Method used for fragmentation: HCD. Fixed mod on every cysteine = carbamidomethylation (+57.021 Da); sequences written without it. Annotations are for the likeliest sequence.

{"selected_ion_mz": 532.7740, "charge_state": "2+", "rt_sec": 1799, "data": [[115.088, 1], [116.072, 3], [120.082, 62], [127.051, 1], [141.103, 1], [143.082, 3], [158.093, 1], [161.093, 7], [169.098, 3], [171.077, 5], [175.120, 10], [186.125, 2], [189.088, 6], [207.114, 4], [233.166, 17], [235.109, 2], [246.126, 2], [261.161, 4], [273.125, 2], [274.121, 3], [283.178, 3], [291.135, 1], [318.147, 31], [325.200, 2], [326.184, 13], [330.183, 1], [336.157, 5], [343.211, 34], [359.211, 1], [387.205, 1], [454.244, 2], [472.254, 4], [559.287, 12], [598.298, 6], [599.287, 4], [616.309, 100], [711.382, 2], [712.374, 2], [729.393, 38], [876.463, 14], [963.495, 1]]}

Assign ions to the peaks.
y1 at 175.12 | y3 at 343.21 | y4 at 472.25 | y5 at 559.29 | y6 at 616.31 | y7 at 729.39 | y8 at 876.46 | y9 at 963.50 | b2 at 189.09 | b3 at 336.16 | y1-NH3 at 158.09 | y3-H2O at 325.20 | y3-NH3 at 326.18 | y4-H2O at 454.24 | y6-H2O at 598.30 | y6-NH3 at 599.29 | y7-H2O at 711.38 | b2-H2O at 171.08 | b3-H2O at 318.15 | a2 at 161.09 | int(PA-CO) at 141.10 | int(PA) at 169.10 | int(SF-CO) at 207.11 | int(FL-CO) at 233.17 | int(SF) at 235.11 | int(FL) at 261.16 | immonium F at 120.08

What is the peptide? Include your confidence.
1) TSFLGSEPAR 0.99

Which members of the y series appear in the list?
y1, y3, y4, y5, y6, y7, y8 and y9.

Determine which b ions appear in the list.
b2 and b3.

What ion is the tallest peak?
m/z 616.309: y6, the last 6 residues (GSEPAR), charge 1+.

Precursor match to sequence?
The theoretical m/z is 532.7722, which gives an error of +3.4 ppm.